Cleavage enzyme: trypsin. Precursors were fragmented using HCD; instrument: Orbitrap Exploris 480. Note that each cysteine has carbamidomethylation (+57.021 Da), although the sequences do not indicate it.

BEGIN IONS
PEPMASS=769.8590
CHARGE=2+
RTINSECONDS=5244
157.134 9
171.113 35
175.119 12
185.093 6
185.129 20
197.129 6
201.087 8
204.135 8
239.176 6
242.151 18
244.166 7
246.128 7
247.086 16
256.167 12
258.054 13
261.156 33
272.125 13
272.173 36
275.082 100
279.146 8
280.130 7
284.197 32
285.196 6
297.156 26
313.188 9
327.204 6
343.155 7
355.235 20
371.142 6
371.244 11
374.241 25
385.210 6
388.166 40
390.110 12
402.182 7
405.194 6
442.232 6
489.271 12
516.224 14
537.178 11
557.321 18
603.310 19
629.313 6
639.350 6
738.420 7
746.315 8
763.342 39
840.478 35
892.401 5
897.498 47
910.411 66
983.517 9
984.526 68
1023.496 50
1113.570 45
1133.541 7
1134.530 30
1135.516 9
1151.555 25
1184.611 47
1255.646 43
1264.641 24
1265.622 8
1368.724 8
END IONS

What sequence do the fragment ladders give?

The precursor m/z of 769.8590 at charge 2+ translates to a neutral mass of 1537.703 Da.

y-ion ladder, read starting at the C-terminus, from H2O plus a proton (19.018):
y2 204.135: +185.117 = a gap that fits G + K (order open)
y3 261.156: +57.021 = G
y4 374.241: +113.085 = L/I
y5 489.271: +115.030 = D
y6 603.310: +114.039 = N
y7 763.342: +160.032 = C(+57.02)
y8 910.411: +147.069 = F
y9 1023.496: +113.085 = L/I
y10 1151.555: +128.059 = Q
y11 1264.641: +113.086 = L/I
From the last y ion to the intact peptide (MH+): 274.07 = a gap that fits C(+57.02) + N (order open)

Stepping through the b ions from the N-terminus, beginning from a proton (1.007):
b2 275.082: +274.075 = a gap that fits C(+57.02) + N (order open)
b3 388.166: +113.084 = L/I
b4 516.224: +128.058 = Q
b5 629.313: +113.089 = L/I

Sequence with mass gaps: <gap 274.075>LQLFCNDLG<gap 185.117>. Leu and Ile weigh the same, so both are written L.

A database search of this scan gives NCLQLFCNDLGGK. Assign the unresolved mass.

274.075: NC(cam), 274.074 by calculation
185.117: GK, 185.116 by calculation
Its calculated mass is 1537.702 Da, and the precursor gives 1537.703.

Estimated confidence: 99%
Peak assignments: 275.082 (b2), 910.411 (y8), 1023.496 (y9), 388.166 (b3), 763.342 (y7), 261.156 (y3), 1134.530 (y10-NH3), 1151.555 (y10), 374.241 (y4), 1264.641 (y11), 603.310 (y6), 242.151 (internal-LQ), 247.086 (a2), 516.224 (b4), 258.054 (b2-NH3), 489.271 (y5), 390.110 (internal-CND), 537.178 (internal-FCND), 204.135 (y2), 746.315 (y7-NH3), 1133.541 (y10-H2O), 402.182 (internal-CLQ), 629.313 (b5), 371.142 (b3-NH3), 892.401 (y8-H2O)
Likely also present: AVIAAESGPSVWVPR, 2+, precursor 769.92. Ions: 171.113 (b2), 175.119 (y1), 272.173 (y2), 284.197 (b3), 355.235 (b4), 371.244 (y3), 557.321 (y4), 840.478 (y7), 897.498 (y8), 984.526 (y9), 1113.570 (y10), 1184.611 (y11), 1255.646 (y12), 1368.724 (y13)